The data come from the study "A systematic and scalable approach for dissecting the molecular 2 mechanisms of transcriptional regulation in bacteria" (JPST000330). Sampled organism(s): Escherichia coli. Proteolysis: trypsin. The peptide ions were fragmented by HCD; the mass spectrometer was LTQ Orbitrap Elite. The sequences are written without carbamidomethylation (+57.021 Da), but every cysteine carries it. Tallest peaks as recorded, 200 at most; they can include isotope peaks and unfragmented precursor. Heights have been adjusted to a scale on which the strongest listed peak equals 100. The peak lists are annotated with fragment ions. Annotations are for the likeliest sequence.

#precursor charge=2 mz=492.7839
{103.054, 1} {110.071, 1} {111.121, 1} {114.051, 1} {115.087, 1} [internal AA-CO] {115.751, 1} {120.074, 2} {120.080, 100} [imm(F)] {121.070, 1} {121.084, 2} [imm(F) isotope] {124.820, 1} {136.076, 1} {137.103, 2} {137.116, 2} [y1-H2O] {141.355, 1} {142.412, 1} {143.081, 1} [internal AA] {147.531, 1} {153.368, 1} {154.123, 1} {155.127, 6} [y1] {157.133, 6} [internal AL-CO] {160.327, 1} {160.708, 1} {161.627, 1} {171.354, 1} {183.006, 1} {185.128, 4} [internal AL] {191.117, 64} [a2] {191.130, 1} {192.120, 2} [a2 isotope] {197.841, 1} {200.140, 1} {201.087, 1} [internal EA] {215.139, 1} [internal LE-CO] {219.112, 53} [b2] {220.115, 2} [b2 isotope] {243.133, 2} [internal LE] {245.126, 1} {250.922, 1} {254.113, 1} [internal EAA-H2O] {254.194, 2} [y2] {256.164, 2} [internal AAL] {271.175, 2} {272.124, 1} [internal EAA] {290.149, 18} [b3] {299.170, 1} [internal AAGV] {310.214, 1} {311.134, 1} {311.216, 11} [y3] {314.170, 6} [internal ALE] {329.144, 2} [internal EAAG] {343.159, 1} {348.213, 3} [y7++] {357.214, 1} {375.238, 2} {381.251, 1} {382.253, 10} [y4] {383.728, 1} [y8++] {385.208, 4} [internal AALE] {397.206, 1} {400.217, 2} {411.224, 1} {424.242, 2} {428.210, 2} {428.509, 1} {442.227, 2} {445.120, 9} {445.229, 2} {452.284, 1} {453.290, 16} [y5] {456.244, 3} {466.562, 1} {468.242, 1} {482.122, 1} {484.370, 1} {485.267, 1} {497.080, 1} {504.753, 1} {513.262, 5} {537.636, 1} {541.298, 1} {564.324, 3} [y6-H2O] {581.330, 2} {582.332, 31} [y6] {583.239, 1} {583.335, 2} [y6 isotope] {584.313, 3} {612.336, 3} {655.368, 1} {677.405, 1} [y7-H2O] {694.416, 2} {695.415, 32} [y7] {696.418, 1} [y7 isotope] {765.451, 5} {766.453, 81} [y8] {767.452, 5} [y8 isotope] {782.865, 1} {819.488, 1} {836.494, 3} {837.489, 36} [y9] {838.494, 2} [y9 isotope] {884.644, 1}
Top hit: FAALEAAGVK(+8.01)
Reliability: 99%
Alternatives: none
Formula: C39[13C]6H73N9[15N]2O13
Theoretical neutral mass: 983.5531 Da
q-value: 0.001
From protein: Succinate--CoA ligase [ADP-forming] subunit alpha (sucD, P0AGF1)
Protein positions: 263-272
Neutral mass: 983.553 Da
Order not shown by the fragments: none